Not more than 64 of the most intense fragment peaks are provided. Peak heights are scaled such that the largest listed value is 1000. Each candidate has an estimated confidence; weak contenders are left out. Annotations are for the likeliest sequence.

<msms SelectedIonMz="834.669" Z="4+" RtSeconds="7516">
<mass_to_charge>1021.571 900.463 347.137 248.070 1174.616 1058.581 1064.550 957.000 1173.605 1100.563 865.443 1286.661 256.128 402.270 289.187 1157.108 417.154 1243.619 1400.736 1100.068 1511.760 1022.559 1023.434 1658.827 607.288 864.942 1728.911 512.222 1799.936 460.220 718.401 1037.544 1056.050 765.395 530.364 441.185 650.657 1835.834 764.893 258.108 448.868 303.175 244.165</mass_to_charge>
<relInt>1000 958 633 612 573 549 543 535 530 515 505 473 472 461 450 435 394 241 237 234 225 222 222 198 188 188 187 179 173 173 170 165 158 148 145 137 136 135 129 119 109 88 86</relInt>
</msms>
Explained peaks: y3 at 289.187; y4 at 402.270; y5 at 530.364; y10 at 1058.581; y11 at 1173.605; y13 at 1400.736; y14²⁺ at 764.893; y16²⁺ at 864.942; y17²⁺ at 900.463; y18²⁺ at 957.000; y20²⁺ at 1064.550; y21²⁺ at 1100.068; b2 at 248.070; b3 at 347.137; b4 at 460.220; b5 at 607.288; b9 at 1023.434; y14-NH3 at 1511.760; internal EQ at 258.108; internal NC[Carbamidomethyl]AA at 417.154; y14²⁺ M+1 at 765.395; y16²⁺ M+1 at 865.443; y21²⁺ M+1 at 1100.563; y11 M+1 at 1174.616
Proposed peptides:
1. SC[Carbamidomethyl]VLFNC[Carbamidomethyl]AALASQIAAEQNLDNDEGLKIAAK with an M+1 precursor (prob. 90%)
PTMs: carbamidomethylation on C2 and carbamidomethylation on C7 | Molecular formula: C141H232N40O49S2 | Calculated mass: 3333.6333 Da | Residues the ladder does not order: S1-C2, N6-A9, S12-Q13, A16-E17, N19-L20, N22-L26, A29-K31

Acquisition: organism=Homo sapiens. The sample: material: extracellular vesicles from monocyte-derived macrophages. Enzyme used for proteolysis: trypsin. Ions fragmented via HCD.